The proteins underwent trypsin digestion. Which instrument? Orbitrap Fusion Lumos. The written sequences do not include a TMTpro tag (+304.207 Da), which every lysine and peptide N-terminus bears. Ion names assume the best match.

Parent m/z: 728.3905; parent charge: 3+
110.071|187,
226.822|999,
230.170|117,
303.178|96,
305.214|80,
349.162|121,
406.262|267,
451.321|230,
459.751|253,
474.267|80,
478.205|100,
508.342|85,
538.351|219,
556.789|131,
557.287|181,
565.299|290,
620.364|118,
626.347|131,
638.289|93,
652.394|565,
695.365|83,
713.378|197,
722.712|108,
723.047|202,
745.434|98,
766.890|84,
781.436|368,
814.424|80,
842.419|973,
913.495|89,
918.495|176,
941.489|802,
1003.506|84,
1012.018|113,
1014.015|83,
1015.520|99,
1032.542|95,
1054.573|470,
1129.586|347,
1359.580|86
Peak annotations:
451.321  y1 +K
538.351  y2 +S
652.394  y3 +N
781.436  y4 +E
918.495  y5 +H
459.751  y5^2
1032.542  y6 +N
1129.586  y7 +P
565.299  y7^2
406.262  b1 +T
626.347  b3 +YG
713.378  b4 +S
842.419  b5 +E
941.489  b6 +V
1054.573  b7 +L
1015.520  y6-NH3
556.789  y7-NH3^2
695.365  b4-H2O
814.424  a5
913.495  a6
722.712  precursor-NH3^3
349.162  int PNH
478.205  int PNHE
110.071  immonium H
305.214  whole tag
557.287  y7-NH3^2 M+1
723.047  precursor-NH3^3 M+1
Top candidate: TYGSEVLPNHENSK
Estimated probability: 0.99
Modifications: only the fixed ones
Mass error: -0.9 ppm
Intensity explained: 76%
Bond coverage: 12 of 13
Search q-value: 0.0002
Neutral mass: 2182.150 Da
Order not shown by the fragments: Y2-G3